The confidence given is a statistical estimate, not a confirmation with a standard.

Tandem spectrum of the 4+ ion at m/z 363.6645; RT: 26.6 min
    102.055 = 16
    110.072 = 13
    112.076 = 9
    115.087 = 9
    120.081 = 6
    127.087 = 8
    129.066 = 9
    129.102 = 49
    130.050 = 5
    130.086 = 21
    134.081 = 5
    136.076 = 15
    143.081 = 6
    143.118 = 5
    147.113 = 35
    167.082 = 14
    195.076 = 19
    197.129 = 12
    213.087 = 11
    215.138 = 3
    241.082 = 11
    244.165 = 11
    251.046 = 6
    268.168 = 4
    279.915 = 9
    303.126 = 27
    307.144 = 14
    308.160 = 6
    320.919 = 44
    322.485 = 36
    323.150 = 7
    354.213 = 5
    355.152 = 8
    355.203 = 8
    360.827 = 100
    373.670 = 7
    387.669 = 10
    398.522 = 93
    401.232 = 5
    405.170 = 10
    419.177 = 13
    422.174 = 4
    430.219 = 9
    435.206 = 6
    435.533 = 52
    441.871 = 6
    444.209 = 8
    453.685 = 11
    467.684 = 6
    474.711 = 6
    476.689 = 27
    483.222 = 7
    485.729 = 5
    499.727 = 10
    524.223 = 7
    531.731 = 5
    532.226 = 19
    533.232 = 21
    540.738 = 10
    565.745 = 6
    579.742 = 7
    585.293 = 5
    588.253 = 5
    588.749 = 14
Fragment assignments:
y1 +K: 147.113
y2 +C(cam): 307.144
y6²⁺: 405.170
y7²⁺ +R: 483.222
y7³⁺: 322.485
y8²⁺ +D: 540.738
y8³⁺: 360.827
y9³⁺ +L: 398.522
y1-H2O: 129.102
y1-NH3: 130.086
y7-NH3²⁺: 474.711
y8-H2O²⁺: 531.731
y8-NH3²⁺: 532.226
b2-H2O: 241.082
b8-H2O²⁺: 499.727
a1: 102.055
Match: EELDRGC(cam)REC(cam)K (99%)
Modifications: carbamidomethylation on C7 and carbamidomethylation on C10 | Monoisotopic mass: 1450.6293 Da | Backbone bonds with an ion: 6 of 10 | Neutral mass: 1450.629 Da | Order not shown by the fragments: G6-E9

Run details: The biological material was derived from Homo sapiens. Proteolysis: trypsin. Fragmentation method: HCD.